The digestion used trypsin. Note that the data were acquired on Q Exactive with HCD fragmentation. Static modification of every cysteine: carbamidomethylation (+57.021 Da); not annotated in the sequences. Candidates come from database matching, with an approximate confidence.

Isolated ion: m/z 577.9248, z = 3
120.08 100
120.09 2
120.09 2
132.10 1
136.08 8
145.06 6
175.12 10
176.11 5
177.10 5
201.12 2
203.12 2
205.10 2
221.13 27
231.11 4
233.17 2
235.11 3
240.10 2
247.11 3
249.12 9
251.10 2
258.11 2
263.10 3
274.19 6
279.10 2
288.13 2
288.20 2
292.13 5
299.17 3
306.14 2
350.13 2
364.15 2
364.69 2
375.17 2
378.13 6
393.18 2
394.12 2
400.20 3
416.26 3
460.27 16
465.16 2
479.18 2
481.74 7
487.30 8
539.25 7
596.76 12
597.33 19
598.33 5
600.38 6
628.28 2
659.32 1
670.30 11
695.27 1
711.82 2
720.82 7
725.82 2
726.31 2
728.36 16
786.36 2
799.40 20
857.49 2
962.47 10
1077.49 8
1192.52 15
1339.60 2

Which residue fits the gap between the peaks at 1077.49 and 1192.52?
The two peaks differ by 115.03; this matches aspartate (D), residue mass 115.03.

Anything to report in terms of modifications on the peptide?
No, there is none to report.

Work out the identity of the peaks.
120.08 Imm-F, 136.08 Imm-Y, 145.06 b2+, 175.12 y1+, 177.10 int. GF-CO, 205.10 int. GF, 221.13 int. FT-CO, 231.11 int. FT-H2O, 235.11 int. YA, 249.12 int. FT, 251.10 int. DY-CO, 263.10 int. FD, 274.19 y2+, 279.10 int. DY, 288.13 int. GFT-H2O, 292.13 b3+, 299.17 y4++, 306.14 int. GFT, 350.13 int. DYA, 364.15 int. TFD, 364.69 y5++, 375.17 b4-H2O+, 378.13 int. FDD, 393.18 b4+, 394.12 int. DDY, 400.20 y6++, 460.27 y3+, 479.18 int. TFDD, 481.74 y7++, 539.25 y8++, 596.76 y9++, 670.30 y10++, 711.82 y11-H2O++, 720.82 y11++, 799.40 y6+, 962.47 y7+, 1077.49 y8+, 1192.52 y9+, 1339.60 y10+

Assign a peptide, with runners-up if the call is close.
SGFTFDDYAMHWVR, probability 0.99

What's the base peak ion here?
The peak at m/z 120.08 is assigned to Imm-F, which represents the immonium ion of phenylalanine.